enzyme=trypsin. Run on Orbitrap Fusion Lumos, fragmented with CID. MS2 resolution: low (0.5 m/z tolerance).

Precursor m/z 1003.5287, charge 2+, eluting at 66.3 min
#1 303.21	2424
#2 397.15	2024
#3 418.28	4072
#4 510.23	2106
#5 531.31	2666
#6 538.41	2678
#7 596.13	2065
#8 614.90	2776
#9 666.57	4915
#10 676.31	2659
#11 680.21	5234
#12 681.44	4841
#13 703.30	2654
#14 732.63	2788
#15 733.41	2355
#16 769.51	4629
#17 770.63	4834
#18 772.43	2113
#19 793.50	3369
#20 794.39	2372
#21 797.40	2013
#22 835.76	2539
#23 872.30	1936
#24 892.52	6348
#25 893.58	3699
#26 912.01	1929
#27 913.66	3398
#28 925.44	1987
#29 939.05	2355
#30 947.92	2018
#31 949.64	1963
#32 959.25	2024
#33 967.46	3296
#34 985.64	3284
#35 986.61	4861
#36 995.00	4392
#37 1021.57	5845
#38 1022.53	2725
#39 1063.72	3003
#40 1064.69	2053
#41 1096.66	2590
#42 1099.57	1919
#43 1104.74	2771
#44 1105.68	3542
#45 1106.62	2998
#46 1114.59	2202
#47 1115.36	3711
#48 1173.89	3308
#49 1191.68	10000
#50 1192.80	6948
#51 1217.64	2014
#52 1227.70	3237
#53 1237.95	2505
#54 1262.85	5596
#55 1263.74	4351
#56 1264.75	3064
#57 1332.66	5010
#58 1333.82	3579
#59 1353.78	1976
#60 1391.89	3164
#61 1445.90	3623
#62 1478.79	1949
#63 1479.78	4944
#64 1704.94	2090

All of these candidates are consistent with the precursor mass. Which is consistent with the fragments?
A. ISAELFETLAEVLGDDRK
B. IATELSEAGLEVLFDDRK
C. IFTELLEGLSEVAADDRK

B. b and y ions matched to peaks: 4 for A, 15 for B and 2 for C.

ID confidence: 99%
Labelled peaks:
- y2, 303.21
- b4-H2O, 397.15
- y3, 418.28
- b5-H2O, 510.23
- y6, 793.50
- b8-H2O, 797.40
- y7, 892.52
- y7 13C, 893.58
- b10, 985.64
- y8, 1021.57
- y8 13C, 1022.53
- b11-H2O, 1096.66
- b11, 1114.59
- y10, 1191.68
- y10 13C, 1192.80
- y11, 1262.85
- y11 13C, 1263.74
- y12, 1391.89
- y13, 1478.79